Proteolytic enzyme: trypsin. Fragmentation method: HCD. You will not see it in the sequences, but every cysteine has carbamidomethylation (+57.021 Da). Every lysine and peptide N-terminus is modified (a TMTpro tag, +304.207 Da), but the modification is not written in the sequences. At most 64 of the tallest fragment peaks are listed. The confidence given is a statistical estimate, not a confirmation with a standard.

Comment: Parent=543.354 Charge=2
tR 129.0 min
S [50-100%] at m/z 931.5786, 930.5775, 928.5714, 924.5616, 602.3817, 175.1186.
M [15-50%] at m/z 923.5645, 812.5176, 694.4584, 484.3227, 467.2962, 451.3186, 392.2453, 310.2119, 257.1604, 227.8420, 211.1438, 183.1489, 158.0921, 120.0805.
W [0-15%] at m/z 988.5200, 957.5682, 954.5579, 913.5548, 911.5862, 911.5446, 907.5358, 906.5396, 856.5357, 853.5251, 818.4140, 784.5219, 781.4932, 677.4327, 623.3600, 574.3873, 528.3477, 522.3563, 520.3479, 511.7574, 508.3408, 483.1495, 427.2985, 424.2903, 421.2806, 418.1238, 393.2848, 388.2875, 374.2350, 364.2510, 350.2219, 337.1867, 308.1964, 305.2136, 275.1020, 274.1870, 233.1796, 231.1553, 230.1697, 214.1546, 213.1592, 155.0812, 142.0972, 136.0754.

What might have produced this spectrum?
1) SPLPIVR, probability 90%

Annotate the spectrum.
158.0921 = y1-NH3, 175.1186 = y1, 257.1604 = y2-NH3, 274.1870 = y2, 305.2136 = tag ion, 308.1964 = PLP internal, 310.2119 = PIV internal, 364.2510 = a1, 392.2453 = b1, 421.2806 = PLPI internal, 467.2962 = y4-NH3, 484.3227 = y4, 520.3479 = PLPIV internal, 574.3873 = a3, 602.3817 = b3, 677.4327 = y6-NH3, 694.4584 = y6, 784.5219 = a5, 812.5176 = b5, 911.5862 = b6